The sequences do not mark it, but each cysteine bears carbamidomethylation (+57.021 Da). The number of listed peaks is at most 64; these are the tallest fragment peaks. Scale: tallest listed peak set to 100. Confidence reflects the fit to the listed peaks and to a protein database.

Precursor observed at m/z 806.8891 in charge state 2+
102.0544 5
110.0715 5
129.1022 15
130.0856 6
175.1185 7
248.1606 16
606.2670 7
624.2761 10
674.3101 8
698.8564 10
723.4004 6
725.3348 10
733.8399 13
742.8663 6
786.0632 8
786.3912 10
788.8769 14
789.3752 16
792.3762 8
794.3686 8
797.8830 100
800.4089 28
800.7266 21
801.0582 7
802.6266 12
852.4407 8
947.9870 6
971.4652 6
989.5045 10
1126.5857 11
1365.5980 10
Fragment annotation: 248.1606 y2 +TK, 723.4004 y6, 852.4407 y7 +E, 989.5045 y8 +H, 1126.5857 y9 +H, 698.8564 y13^2, 624.2761 b7, 1365.5980 b13, 733.8399 b14^2 +T, 129.1022 y1-18, 130.0856 y1-17, 606.2670 b7-18, 674.3101 b13-18^2, 725.3348 b14-17^2, 102.0544 a1, 797.8830 prec-18^2, 110.0715 H immonium
Likeliest peptide: ESGGGVHHEAKFETK
Est. probability: 0.99
Modifications: none
Share of listed intensity explained: 62%
Cleavages seen: 7 of 14
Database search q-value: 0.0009

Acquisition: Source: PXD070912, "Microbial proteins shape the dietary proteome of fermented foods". Recorded for this sample: material: tempeh; extract: SDS lysate, S-Trap tryptic peptides. Digestion was done with trypsin. Tandem mass spectra were obtained on Orbitrap Exploris 480 by means of HCD fragmentation.